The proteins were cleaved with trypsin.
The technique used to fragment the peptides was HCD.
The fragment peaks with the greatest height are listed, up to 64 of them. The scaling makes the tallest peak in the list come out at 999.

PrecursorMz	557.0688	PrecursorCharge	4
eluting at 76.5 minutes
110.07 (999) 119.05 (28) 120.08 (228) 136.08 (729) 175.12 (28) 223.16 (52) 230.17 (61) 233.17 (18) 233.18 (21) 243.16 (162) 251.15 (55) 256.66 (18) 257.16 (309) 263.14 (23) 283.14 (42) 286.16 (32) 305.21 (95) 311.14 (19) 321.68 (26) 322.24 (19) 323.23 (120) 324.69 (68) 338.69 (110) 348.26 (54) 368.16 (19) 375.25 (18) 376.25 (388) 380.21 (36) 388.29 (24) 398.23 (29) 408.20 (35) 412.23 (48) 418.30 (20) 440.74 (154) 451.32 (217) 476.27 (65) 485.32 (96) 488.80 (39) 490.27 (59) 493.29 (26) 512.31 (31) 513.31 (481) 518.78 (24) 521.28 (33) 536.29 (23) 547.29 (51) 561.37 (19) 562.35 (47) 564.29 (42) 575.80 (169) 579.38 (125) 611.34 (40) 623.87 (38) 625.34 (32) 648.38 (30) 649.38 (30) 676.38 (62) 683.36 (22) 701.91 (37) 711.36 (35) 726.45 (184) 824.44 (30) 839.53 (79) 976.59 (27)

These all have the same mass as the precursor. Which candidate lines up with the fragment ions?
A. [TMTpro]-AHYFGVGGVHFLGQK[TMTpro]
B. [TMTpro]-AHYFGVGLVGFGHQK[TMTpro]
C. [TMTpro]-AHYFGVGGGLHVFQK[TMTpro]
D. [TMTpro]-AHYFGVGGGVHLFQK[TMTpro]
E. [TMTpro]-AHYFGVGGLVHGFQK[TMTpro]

Option D.

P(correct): 99%
Marked peaks: imm(H) at 110.07; imm(F) at 120.08; imm(Y) at 136.08; int. HL-CO at 223.16; int. HL at 251.15; b2^2+ at 257.16; int. YF-CO at 283.14; whole tag at 305.21; int. YF at 311.14; b3^2+ at 338.69; a1 at 348.26; int. YFG at 368.16; b1 at 376.25; b4^2+ at 412.23; b5^2+ at 440.74; y1 at 451.32; a2 at 485.32; y5^2+ at 488.80; b6^2+ at 490.27; b2 at 513.31; b7^2+ at 518.78; b8^2+ at 547.29; y2-H2O at 561.37; y2-NH3 at 562.35; b9^2+ at 575.80; y2 at 579.38; y9^2+ at 623.87; b10^2+ at 625.34; a3 at 648.38; b3 at 676.38; y11^2+ at 701.91; y3 at 726.45; y4 at 839.53; y5 at 976.59